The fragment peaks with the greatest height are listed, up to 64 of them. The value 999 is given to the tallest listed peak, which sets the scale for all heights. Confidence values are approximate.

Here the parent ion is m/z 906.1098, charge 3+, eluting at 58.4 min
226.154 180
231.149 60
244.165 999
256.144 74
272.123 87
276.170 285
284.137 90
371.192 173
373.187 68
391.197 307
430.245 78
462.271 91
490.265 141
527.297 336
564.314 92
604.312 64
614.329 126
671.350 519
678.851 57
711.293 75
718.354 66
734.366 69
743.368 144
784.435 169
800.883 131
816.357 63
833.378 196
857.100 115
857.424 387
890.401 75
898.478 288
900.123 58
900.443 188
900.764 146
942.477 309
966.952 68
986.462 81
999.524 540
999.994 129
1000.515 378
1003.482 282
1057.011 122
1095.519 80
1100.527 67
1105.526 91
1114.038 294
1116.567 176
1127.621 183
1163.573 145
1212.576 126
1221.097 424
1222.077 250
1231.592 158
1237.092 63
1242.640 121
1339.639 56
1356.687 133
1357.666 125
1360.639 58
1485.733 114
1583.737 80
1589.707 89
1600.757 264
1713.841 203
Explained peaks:
244.165  y2+
430.245  y3+
527.297  y4+
614.329  y5+
671.350  y6+
784.435  y7+
898.478  y8+
999.524  y9+
1127.621  y10+
564.314  y10++
1242.640  y11+
1356.687  y12+
678.851  y12++
1485.733  y13+
743.368  y13++
1600.757  y14+
800.883  y14++
1713.841  y15+
857.424  y15++
942.477  y17++
999.994  y18++
1057.011  y19++
1114.038  y20++
1163.573  y21++
276.170  b2+
391.197  b3+
490.265  b4+
604.312  b5+
718.354  b6+
833.378  b7+
890.401  b8+
1003.482  b9+
1116.567  b10+
1231.592  b11+
1360.639  b12+
1589.707  b14+
966.952  b17++
1095.519  b20++
1237.092  b22++
226.154  y2-H2O+
734.366  y13-H2O++
1583.737  y14-NH3+
1105.526  y20-NH3++
1212.576  y22-NH3++
373.187  b3-H2O+
816.357  b7-NH3+
986.462  b9-NH3+
462.271  a4+
900.443  precursor-NH3+++
256.144  internal PW-CO
284.137  internal PW
Interpretation: FKDVNNDGIIDENDKTNIGSPWPK
Conf.: 99%
Formula: C119H182N32O41
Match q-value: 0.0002
Species: Segatella baroniae
Precursor neutral mass: 2715.308 Da

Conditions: Origin (species): Segatella baroniae B14. Experimental condition: strain: B14; material: cells; medium: M2-B. Proteolytic enzyme: trypsin. Instrument and fragmentation method: Q Exactive HF, HCD.